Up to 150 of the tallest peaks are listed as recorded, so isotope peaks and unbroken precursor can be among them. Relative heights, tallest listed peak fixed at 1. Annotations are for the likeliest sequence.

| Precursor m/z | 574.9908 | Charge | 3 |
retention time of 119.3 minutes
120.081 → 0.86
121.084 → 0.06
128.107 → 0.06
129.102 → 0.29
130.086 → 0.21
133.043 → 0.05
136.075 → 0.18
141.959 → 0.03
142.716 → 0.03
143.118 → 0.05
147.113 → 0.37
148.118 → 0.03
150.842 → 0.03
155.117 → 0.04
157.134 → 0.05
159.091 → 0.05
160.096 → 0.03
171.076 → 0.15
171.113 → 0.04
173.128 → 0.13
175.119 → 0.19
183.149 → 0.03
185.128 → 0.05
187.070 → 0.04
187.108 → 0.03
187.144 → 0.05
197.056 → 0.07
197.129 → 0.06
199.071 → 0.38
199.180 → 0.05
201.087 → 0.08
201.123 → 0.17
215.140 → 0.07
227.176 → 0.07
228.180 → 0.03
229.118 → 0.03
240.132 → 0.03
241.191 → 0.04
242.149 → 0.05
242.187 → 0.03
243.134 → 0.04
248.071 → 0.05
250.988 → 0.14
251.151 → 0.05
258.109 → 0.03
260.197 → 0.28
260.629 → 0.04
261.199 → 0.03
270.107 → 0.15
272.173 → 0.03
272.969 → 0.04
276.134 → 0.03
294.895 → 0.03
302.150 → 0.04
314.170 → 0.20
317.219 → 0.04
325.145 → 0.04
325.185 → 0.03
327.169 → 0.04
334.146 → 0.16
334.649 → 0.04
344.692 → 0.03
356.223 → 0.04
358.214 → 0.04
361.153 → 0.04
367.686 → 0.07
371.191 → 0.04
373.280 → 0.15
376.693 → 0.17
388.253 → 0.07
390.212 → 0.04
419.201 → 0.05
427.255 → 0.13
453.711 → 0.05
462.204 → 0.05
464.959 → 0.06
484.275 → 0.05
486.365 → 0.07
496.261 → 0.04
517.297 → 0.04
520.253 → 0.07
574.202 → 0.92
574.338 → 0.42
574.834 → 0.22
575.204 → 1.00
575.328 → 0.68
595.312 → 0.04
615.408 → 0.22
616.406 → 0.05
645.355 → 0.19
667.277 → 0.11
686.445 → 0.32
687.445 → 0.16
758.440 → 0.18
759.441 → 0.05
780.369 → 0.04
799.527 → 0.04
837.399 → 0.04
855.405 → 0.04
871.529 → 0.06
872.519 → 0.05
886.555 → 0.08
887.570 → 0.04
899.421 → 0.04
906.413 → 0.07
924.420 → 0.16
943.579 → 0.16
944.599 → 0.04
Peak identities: 129.102 y1-H2O | 130.086 y1-NH3 | 147.113 y1 | 148.118 y1 isotope | 171.076 a2 | 187.144 y3 2+ | 199.071 b2 | 242.149 int(GAL) | 242.187 y2-H2O | 260.197 y2 | 260.629 b5 2+ | 261.199 y2 isotope | 270.107 b3 | 314.170 int(LAE) | 325.145 b6-H2O 2+ | 334.146 b6 2+ | 334.649 b6 2+ isotope | 373.280 y3 | 419.201 b8 2+ | 427.255 int(LAEI) | 453.711 b9-H2O 2+ | 486.365 y4 | 520.253 b5 | 615.408 y5 | 616.406 y5 isotope | 686.445 y6 | 687.445 y6 isotope | 780.369 b7 | 799.527 y7 | 837.399 b8 | 886.555 y8 | 906.413 b9-H2O | 924.420 b9 | 943.579 y9
Likeliest peptide: [Delta:H(2)C(2)]-DGALHM[Oxidation]IGSLAEILLK - high, 85%
Mods: an acetaldehyde adduct on the N-terminus and oxidation on M6
Explained intensity: 35%
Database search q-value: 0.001
Protein's organism: Homo sapiens
Precursor neutral mass: 1721.951 Da

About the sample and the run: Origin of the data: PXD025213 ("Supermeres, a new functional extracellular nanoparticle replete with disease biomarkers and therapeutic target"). Taxon: Homo sapiens. Enzyme used for proteolysis: trypsin. Fragment spectra were generated by HCD and measured on Q Exactive Plus.